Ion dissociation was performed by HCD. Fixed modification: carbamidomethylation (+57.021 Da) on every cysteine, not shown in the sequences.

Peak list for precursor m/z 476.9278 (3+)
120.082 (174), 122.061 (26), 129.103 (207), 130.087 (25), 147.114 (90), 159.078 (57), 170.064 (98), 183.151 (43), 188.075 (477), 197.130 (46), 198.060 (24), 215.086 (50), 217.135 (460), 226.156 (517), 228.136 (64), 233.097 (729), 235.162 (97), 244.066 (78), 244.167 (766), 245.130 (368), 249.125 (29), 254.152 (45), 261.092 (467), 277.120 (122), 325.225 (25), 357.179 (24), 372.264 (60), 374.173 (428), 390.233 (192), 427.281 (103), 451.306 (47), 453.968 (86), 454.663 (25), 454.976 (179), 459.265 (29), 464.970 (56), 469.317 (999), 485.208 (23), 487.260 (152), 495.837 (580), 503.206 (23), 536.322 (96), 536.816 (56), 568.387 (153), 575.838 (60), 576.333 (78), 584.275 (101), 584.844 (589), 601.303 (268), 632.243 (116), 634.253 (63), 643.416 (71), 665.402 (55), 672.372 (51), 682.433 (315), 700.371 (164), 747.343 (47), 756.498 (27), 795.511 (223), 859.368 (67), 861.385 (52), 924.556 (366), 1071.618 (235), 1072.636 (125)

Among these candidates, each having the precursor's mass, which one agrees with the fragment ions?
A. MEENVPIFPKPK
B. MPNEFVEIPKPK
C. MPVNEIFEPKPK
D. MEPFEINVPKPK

Candidate D, MEPFEINVPKPK. Matched b and y ions by option: 7 for A, 5 for B, 5 for C and 16 for D.

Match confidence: 0.99
Ion assignments: 147.114: y1, 244.167: y2, 372.264: y3, 469.317: y4, 235.162: y4^2+, 568.387: y5, 682.433: y6, 795.511: y7, 924.556: y8, 1071.618: y9, 536.322: y9^2+, 584.844: y10^2+, 390.233: y10^3+, 261.092: b2, 634.253: b5, 747.343: b6, 861.385: b7, 129.103: y1-H2O, 130.087: y1-NH3, 226.156: y2-H2O, 451.306: y4-H2O, 665.402: y6-NH3, 575.838: y10-H2O^2+, 576.333: y10-NH3^2+, 233.097: a2, 197.130: int(VP), 217.135: int(PF-CO), 228.136: int(IN), 245.130: int(PF), 249.125: int(FE-CO), 277.120: int(FE), 325.225: int(VPK), 357.179: int(EIN), 374.173: int(EPF), 487.260: int(PFEI), 601.303: int(PFEIN), 700.371: int(PFEINV), 120.082: Imm-F